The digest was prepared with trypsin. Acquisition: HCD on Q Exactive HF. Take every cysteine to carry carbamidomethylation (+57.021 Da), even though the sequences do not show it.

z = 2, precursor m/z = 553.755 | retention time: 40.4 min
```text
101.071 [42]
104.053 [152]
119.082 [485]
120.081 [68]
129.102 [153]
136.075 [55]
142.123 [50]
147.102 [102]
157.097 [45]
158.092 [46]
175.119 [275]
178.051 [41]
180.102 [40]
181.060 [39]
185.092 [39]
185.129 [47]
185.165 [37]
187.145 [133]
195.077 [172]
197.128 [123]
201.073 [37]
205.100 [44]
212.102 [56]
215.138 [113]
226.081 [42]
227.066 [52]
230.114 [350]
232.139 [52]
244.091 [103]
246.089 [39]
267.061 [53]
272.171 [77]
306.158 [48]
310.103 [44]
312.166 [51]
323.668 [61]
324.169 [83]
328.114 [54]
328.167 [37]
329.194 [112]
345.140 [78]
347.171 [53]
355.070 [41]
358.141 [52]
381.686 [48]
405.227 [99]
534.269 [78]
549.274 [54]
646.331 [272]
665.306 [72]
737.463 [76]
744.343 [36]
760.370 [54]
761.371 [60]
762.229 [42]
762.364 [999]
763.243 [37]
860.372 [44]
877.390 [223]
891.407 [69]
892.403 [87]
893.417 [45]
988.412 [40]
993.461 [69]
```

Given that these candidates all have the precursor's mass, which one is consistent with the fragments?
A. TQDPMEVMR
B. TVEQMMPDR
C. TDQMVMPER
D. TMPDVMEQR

Candidate A, TQDPMEVMR.

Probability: 99%
Fragment assignments: 175.119 is y(1), 306.158 is y(2), 405.227 is y(3), 534.269 is y(4), 665.306 is y(5), 762.364 is y(6), 381.686 is y(6)(2+), 877.390 is y(7), 230.114 is b(2), 345.140 is b(3), 158.092 is y(1)-17, 988.412 is y(8)-17, 212.102 is b(2)-18, 328.114 is b(3)-17, 244.091 is int. QD, 358.141 is int. PME, 101.071 is immonium Q, 104.053 is immonium M